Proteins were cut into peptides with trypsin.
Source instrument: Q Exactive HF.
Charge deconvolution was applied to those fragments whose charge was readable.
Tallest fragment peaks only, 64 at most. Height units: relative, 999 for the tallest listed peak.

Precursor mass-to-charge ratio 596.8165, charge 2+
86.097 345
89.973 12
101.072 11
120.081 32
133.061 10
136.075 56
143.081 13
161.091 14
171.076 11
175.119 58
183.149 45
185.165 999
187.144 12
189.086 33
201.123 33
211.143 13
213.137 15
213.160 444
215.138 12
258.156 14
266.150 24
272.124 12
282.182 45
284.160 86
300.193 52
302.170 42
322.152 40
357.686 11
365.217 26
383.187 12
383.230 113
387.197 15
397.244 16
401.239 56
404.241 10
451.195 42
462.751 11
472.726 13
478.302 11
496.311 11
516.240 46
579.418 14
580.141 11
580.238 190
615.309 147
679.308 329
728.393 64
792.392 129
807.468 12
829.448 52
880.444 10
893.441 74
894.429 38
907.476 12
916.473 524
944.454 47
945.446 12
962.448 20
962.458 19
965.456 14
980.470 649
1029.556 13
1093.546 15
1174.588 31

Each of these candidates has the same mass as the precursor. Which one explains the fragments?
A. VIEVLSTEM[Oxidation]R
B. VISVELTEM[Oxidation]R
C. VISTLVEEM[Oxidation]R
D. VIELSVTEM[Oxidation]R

Candidate C: VISTLVEEM[Oxidation]R.

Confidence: very high
Ion assignments:
- 185.165: a2
- 980.470: y8
- 916.473: y8-CH4SO
- 213.160: b2
- 86.097: Imm-L/I
- 679.308: y5
- 580.238: y4
- 615.309: y5-CH4SO
- 792.392: y6
- 383.230: b4-H2O
- 284.160: int IST-H2O
- 893.441: y7
- 728.393: y6-CH4SO
- 175.119: y1
- 401.239: b4
- 300.193: b3
- 516.240: y4-CH4SO
- 282.182: b3-H2O
- 451.195: y3
- 302.170: int IST
- 322.152: y2
- 189.086: int ST
- 201.123: int IS
- 962.458: y8-H2O
- 1093.546: y9
- 387.197: y3-CH4SO
- 161.091: int ST-CO
- 258.156: y2-CH4SO
- 1029.556: y9-CH4SO
- 215.138: int TL
- 187.144: int TL-CO
- 496.311: b5-H2O
- 171.076: int ST-H2O